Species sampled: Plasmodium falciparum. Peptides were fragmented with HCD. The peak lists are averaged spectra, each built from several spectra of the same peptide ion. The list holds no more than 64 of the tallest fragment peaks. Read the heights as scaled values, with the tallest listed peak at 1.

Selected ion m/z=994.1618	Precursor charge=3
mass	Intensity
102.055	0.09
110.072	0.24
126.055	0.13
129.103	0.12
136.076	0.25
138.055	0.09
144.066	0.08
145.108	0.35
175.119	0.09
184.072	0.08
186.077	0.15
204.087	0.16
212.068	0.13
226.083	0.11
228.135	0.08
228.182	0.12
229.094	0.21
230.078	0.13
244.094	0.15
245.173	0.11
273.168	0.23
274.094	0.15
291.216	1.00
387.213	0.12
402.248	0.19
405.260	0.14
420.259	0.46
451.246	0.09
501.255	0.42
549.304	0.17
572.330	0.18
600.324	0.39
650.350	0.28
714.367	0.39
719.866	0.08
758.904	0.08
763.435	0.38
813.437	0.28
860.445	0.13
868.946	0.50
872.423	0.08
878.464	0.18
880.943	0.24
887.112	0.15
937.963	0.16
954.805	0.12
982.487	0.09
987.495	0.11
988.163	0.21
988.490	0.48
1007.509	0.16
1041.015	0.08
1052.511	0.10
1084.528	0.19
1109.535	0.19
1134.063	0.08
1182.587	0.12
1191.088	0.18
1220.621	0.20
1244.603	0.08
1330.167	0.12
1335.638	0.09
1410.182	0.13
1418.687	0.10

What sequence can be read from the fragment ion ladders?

The precursor at m/z 994.1618, charge 3+, has a neutral mass of 2979.464 Da.

The y-ion series, read from the C-terminus, with a start of 19.018 (water plus a proton):
y1 291.216: +272.198 = K(+144.10)
y2 420.259: +129.043 = E
y3 549.304: +129.045 = E
y4 650.350: +101.046 = T
y5 763.435: +113.085 = L/I
y6 878.464: +115.029 = D
y7 1007.509: +129.045 = E
y9 1220.621: +213.112 = a mass that would fit G + R, or N + V
y10 1335.638: +115.017 = D
From the last y ion up to MH+: 1644.83 = a gap, left open

b ladder, read from the N-terminal end, beginning with a proton (1.007):
b1 273.168: +272.161 = Q with the terminal +144.10
b2 387.213: +114.045 = N
b3 501.255: +114.042 = N
b4 600.324: +99.069 = V
b5 714.367: +114.043 = N
b6 813.437: +99.070 = V
b ion 1244.603: +431.166 = a gap, left open

b 1244.603 plus y 1335.638 differs from the neutral mass plus two protons by 401.24 = a mass that would fit E + K(+144.10)

Combined: [iTRAQ4plex]-QNNVNV<431.166><401.24>D<213.112>EDLTEEK[iTRAQ4plex]. These steps give only the mass of each gap. Any L could be I.

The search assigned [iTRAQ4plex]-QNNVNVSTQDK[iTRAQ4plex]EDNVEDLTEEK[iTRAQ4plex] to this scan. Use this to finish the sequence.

431.166: STQD, 431.165 by calculation
401.24: K[iTRAQ4plex]E, 401.240 by calculation
213.112: NV, 213.111 by calculation
Peptide mass: 2979.463 Da (calculated).

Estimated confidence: 99%
Fragment matches: {"y1": 291.216, "y12 2+": 868.946, "precursor-NH3 3+": 988.490, "y2": 420.259, "b3": 501.255, "b4": 600.324, "b5": 714.367, "y5": 763.435, "tag ion": 145.108, "b6": 813.437, "y4": 650.350, "b13 2+": 880.943, "b1": 273.168, "int NN": 229.094, "precursor-H2O 3+": 988.163, "y9": 1220.621, "b17 2+": 1109.535, "y16 2+": 1084.528, "y2-H2O": 402.248, "y18 2+": 1191.088, "a4": 572.330, "y6": 878.464, "y3": 549.304, "y7": 1007.509, "b14 2+": 937.963, "int QD": 244.094, "int DN": 230.078, "y6-H2O": 860.445, "b2": 387.213, "b15 2+": 987.495, "a1": 245.173, "imm. E": 102.055, "y10": 1335.638, "b11 2+": 758.904, "y15 2+": 1041.015, "b13-NH3 2+": 872.423, "y17 2+": 1134.063, "b10": 1244.603}